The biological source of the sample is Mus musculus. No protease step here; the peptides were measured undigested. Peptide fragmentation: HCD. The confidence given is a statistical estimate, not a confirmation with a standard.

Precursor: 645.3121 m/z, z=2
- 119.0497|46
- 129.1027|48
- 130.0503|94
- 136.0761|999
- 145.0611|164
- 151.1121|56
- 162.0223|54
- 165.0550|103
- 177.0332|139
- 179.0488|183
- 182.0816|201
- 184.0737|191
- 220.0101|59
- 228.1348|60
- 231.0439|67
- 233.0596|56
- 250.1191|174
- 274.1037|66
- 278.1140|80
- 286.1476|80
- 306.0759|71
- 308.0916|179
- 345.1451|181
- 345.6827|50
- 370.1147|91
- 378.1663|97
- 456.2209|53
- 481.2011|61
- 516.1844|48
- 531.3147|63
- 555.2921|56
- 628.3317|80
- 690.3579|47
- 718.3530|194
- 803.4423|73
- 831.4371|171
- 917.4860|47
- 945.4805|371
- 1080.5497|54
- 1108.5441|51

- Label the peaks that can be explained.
  182.0816 y1 +Y
345.1451 y2 +Y
456.2209 b4
555.2921 b5 +V
718.3530 b6 +Y
831.4371 b7 +I
945.4805 b8 +N
1108.5441 b9 +Y
690.3579 a6
803.4423 a7
917.4860 a8
1080.5497 a9
228.1348 internal-IN
250.1191 internal-NY-CO
278.1140 internal-NY
136.0761 imm(Y)

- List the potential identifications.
  SPDRVYINYY
Estimated probability: 0.99

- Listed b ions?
  b4, b5, b6, b7, b8 and b9.

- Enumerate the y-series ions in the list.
  y1 and y2.

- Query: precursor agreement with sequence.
  theoretical_mz=645.3117; error=+0.7 ppm.